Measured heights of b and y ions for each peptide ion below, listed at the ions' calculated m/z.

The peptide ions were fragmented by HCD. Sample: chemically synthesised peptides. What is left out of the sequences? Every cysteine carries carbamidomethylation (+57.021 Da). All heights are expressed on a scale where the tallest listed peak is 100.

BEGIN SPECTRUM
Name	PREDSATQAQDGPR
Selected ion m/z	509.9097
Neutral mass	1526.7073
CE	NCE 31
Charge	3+
|m/e|RelativeIntensity|ion|
|---:|---:|---:|
|175.119|3|y1|
|249.619|3|b4++|
|254.161|4|b2|
|272.172|6|y2|
|286.643|6|y5++|
|293.135|7|b5++|
|322.162|6|y6++|
|328.654|11|b6++|
|329.193|63|y3|
|379.177|21|b7++|
|383.204|1|b3|
|386.191|3|y7++|
|436.715|6|y8++|
|443.207|22|b8++|
|444.220|50|y4|
|478.725|12|b9++|
|498.231|49|b4|
|542.755|2|b10++|
|572.279|67|y5|
|585.263|21|b5|
|600.268|3|b11++|
|643.316|100|y6|
|656.300|76|b6|
|757.348|25|b7|
|771.374|32|y7|
|872.422|6|y8|
|885.406|16|b8|
|956.443|7|b9|
END SPECTRUM

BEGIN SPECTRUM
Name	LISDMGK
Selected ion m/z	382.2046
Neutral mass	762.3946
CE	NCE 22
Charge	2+
|m/e|RelativeIntensity|ion|
|---:|---:|---:|
|147.113|1|y1|
|204.134|3|y2|
|227.175|17|b2|
|314.207|1|b3|
|325.663|1|y6++|
|335.175|10|y3|
|429.234|1|b4|
|450.202|2|y4|
|537.234|100|y5|
|650.318|19|y6|
END SPECTRUM

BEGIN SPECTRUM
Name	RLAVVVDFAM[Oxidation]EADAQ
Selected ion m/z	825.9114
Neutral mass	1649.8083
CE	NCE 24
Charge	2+
|m/e|RelativeIntensity|ion|
|---:|---:|---:|
|147.076|59|y1|
|218.114|39|y2|
|270.192|4|b2|
|333.140|18|y3|
|341.230|8|b3|
|404.178|9|y4|
|440.298|36|b4|
|450.769|3|b8++|
|486.287|10|b9++|
|533.220|10|y5|
|539.366|43|b5|
|559.805|20|b10++|
|624.326|55|b11++|
|638.435|71|b6|
|659.845|25|b12++|
|680.256|12|y6|
|717.358|100|b13++|
|751.293|11|y7|
|752.877|38|b14++|
|753.462|26|b7|
|898.361|6|y8|
|900.530|34|b8|
|971.567|48|b9|
|1013.388|9|y9|
|1112.456|5|y10|
|1118.603|33|b10|
|1211.525|4|y11|
|1247.645|23|b11|
|1318.682|41|b12|
|1433.709|40|b13|
|1504.746|41|b14|
END SPECTRUM

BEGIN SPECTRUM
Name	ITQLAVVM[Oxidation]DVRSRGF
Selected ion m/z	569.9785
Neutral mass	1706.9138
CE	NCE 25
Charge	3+
|m/e|RelativeIntensity|ion|
|---:|---:|---:|
|166.086|2|y1|
|215.139|27|b2|
|311.675|1|y5++|
|343.198|18|b3|
|361.209|10|y6++|
|418.722|1|y7++|
|456.282|7|b4|
|492.240|5|y8++|
|527.319|3|b5|
|541.774|29|y9++|
|591.308|38|y10++|
|626.387|1|b6|
|626.827|100|y11++|
|683.369|85|y12++|
|721.410|1|y6|
|743.414|1|b13++|
|747.398|96|y13++|
|771.925|1|b14++|
|797.922|45|y14++|
END SPECTRUM

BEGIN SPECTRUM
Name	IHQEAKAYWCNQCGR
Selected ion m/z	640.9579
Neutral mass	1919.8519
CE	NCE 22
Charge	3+
|m/e|RelativeIntensity|ion|
|---:|---:|---:|
|175.119|3|y1|
|232.140|2|y2|
|251.150|61|b2|
|379.209|8|b3|
|392.171|4|y3|
|397.655|1|y6++|
|471.246|4|b8++|
|490.695|4|y7++|
|508.251|3|b4|
|520.230|4|y4|
|564.285|5|b9++|
|572.227|2|y8++|
|579.289|2|b5|
|607.745|1|y9++|
|634.273|9|y5|
|644.301|6|b10++|
|671.793|3|y10++|
|701.322|1|b11++|
|707.311|11|y11++|
|765.351|2|b12++|
|771.832|17|y12++|
|778.421|2|b7|
|794.303|12|y6|
|835.862|100|y13++|
|904.391|3|y14++|
|941.484|2|b8|
|980.383|9|y7|
|1143.446|3|y8|
|1214.483|3|y9|
END SPECTRUM

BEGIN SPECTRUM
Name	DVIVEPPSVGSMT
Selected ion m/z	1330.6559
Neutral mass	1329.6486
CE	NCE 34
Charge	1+
|m/e|RelativeIntensity|ion|
|---:|---:|---:|
|215.103|6|b2|
|251.106|1|y2|
|328.187|14|b3|
|338.138|1|y3|
|395.159|1|y4|
|427.255|5|b4|
|494.228|1|y5|
|556.298|1|b5|
|581.260|1|y6|
|653.350|1|b6|
|678.313|10|y7|
|750.403|1|b7|
|775.365|100|y8|
|837.435|1|b8|
|904.408|1|y9|
|936.504|1|b9|
|993.525|1|b10|
|1080.557|1|b11|
|1211.598|1|b12|
END SPECTRUM

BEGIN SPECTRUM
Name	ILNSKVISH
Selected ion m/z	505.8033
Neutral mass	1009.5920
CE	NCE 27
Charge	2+
|m/e|RelativeIntensity|ion|
|---:|---:|---:|
|156.077|95|y1|
|227.175|37|b2|
|243.109|24|y2|
|341.218|10|b3|
|356.193|8|y3|
|392.719|43|y7++|
|428.250|3|b4|
|449.261|62|y8++|
|455.261|12|y4|
|556.345|5|b5|
|583.356|8|y5|
|655.414|8|b6|
|670.388|25|y6|
|768.498|9|b7|
|784.431|100|y7|
|855.530|14|b8|
|897.515|15|y8|
END SPECTRUM

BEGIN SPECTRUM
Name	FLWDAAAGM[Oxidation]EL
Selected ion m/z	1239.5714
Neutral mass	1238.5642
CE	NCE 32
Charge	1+
|m/e|RelativeIntensity|ion|
|---:|---:|---:|
|261.160|64|b2|
|408.180|61|y3|
|447.239|66|b3|
|465.201|42|y4|
|536.238|48|y5|
|562.266|90|b4|
|607.276|43|y6|
|633.303|96|b5|
|678.313|19|y7|
|704.340|100|b6|
|775.377|58|b7|
|793.340|10|y8|
|832.399|41|b8|
|979.419|19|y9|
|979.434|19|b9|
END SPECTRUM

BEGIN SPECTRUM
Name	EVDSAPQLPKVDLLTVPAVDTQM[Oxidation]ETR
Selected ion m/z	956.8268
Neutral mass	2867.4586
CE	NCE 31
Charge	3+
|m/e|RelativeIntensity|ion|
|---:|---:|---:|
|175.119|5|y1|
|229.118|8|b2|
|276.167|6|y2|
|344.145|4|b3|
|405.209|2|y3|
|431.177|3|b4|
|502.214|10|b5|
|552.245|3|y4|
|582.272|53|y10++|
|599.267|1|b6|
|631.806|5|y11++|
|640.330|1|b12++|
|680.303|3|y5|
|696.872|2|b13++|
|727.326|3|b7|
|753.414|1|b14++|
|781.351|14|y6|
|803.938|3|b15++|
|840.410|7|b8|
|896.378|14|y7|
|995.446|12|y8|
|1066.483|8|y9|
|1163.536|100|y10|
|1184.133|3|y21++|
|1262.604|5|y11|
|1279.653|3|b12|
|1363.652|5|y12|
|1392.737|2|b13|
|1589.820|2|y14|
|1705.937|2|b16|
END SPECTRUM

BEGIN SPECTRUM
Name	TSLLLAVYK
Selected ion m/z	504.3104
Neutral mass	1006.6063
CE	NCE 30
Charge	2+
|m/e|RelativeIntensity|ion|
|---:|---:|---:|
|147.113|11|y1|
|189.087|54|b2|
|302.171|20|b3|
|310.176|41|y2|
|353.729|1|y6++|
|409.245|18|y3|
|410.271|4|y7++|
|415.255|6|b4|
|480.282|36|y4|
|528.339|1|b5|
|593.366|89|y5|
|599.376|1|b6|
|706.450|100|y6|
|819.534|86|y7|
|906.566|27|y8|
END SPECTRUM

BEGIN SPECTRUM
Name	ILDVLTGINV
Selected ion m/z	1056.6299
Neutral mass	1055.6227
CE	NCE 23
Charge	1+
|m/e|RelativeIntensity|ion|
|---:|---:|---:|
|227.175|1|b2|
|232.129|3|y2|
|342.202|3|b3|
|345.213|1|y3|
|402.235|1|y4|
|441.271|16|b4|
|503.282|29|y5|
|554.355|18|b5|
|616.366|20|y6|
|655.403|23|b6|
|712.424|65|b7|
|715.435|3|y7|
|825.508|100|b8|
|830.462|3|y8|
|939.551|23|b9|
|943.546|1|y9|
END SPECTRUM

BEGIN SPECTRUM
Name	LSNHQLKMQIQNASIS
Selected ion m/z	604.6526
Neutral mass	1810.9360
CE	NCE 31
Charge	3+
|m/e|RelativeIntensity|ion|
|---:|---:|---:|
|106.050|98|y1|
|110.071|13|imm(H)|
|201.123|34|b2|
|219.134|58|y2|
|306.166|3|y3|
|452.225|18|b4|
|540.785|39|b9++|
|560.295|3|y10++|
|580.284|42|b5|
|597.327|61|b10++|
|661.356|88|b11++|
|693.368|60|b6|
|718.377|100|b12++|
|753.896|70|b13++|
|797.412|100|b14++|
|821.463|11|b7|
|853.954|8|b15++|
|952.503|10|b8|
|1080.562|19|b9|
|1193.646|21|b10|
|1321.704|3|b11|
END SPECTRUM

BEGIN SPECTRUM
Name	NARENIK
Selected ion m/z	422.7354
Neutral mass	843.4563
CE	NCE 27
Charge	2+
|m/e|RelativeIntensity|ion|
|---:|---:|---:|
|147.113|69|y1|
|186.087|3|b2|
|260.197|12|y2|
|293.141|10|b5++|
|342.188|4|b3|
|349.683|1|b6++|
|365.714|6|y6++|
|374.240|5|y3|
|471.231|8|b4|
|503.282|5|y4|
|585.274|100|b5|
|659.383|8|y5|
|698.358|78|b6|
|730.421|6|y6|
END SPECTRUM

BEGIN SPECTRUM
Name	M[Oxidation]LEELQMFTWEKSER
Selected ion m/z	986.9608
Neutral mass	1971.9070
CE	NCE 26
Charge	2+
|m/e|RelativeIntensity|ion|
|---:|---:|---:|
|175.119|29|y1|
|261.127|100|b2|
|391.194|65|y3|
|519.212|36|b4|
|632.296|27|b5|
|792.380|37|y12++|
|856.901|66|y13++|
|935.458|65|y7|
|1082.526|67|y8|
|1213.567|71|y9|
|1341.626|27|y10|
END SPECTRUM